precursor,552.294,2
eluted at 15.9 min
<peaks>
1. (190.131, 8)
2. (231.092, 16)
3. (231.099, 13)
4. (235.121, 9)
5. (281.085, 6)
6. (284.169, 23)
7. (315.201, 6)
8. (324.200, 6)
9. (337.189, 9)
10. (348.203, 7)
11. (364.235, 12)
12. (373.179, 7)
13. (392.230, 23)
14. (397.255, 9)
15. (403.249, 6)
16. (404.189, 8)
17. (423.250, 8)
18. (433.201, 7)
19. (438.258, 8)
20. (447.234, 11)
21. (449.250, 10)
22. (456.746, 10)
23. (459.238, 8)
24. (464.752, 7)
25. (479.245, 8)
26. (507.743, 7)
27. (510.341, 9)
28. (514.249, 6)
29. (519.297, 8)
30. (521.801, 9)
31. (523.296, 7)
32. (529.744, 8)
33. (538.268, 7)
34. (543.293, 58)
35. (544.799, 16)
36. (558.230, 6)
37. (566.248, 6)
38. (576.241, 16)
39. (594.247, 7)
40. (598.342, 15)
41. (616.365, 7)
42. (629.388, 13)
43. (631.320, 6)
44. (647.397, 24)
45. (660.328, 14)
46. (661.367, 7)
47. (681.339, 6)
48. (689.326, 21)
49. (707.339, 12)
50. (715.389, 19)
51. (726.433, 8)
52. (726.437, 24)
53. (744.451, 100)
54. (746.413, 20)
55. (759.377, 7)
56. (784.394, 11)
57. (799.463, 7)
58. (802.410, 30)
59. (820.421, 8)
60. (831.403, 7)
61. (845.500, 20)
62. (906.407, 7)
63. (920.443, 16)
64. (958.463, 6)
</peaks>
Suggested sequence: EETPHLIHK, confident
Formula: C49H78N14O15; Calculated mass: 1102.5771 Da; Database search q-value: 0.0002; From protein: Succinate--CoA ligase [ADP-forming] subunit beta (sucC, P0A838); Residues: 138-146; Precursor neutral mass: 1102.573 Da; Residues the ladder does not order: none
Peak labels:
- 231.10: a2
- 235.12: internal PH
- 284.17: y2
- 324.20: y5(2+)
- 348.20: internal PHL
- 364.24: internal HLI
- 397.26: y3
- 423.25: y7(2+)
- 449.25: internal TPHL
- 479.25: b8(2+)
- 510.34: y4
- 543.29: p-H2O(2+)
- 576.24: b5-H2O
- 594.25: b5
- 598.34: internal PHLIH
- 647.40: y5
- 689.33: b6-H2O
- 707.34: b6
- 744.45: y6
- 802.41: b7-H2O
- 820.42: b7
- 845.50: y7

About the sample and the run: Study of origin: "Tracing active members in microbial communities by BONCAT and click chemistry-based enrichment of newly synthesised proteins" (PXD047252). Organisms in this study: Saccharomyces cerevisiae and Escherichia coli str. K-12 substr. W3110. Experimental condition: extract: newly synthesised protein eluate (amino acid-blocked streptavidin beads). Digestion was done with trypsin. The mass spectrometer was Bruker Daltonics timsTOF series.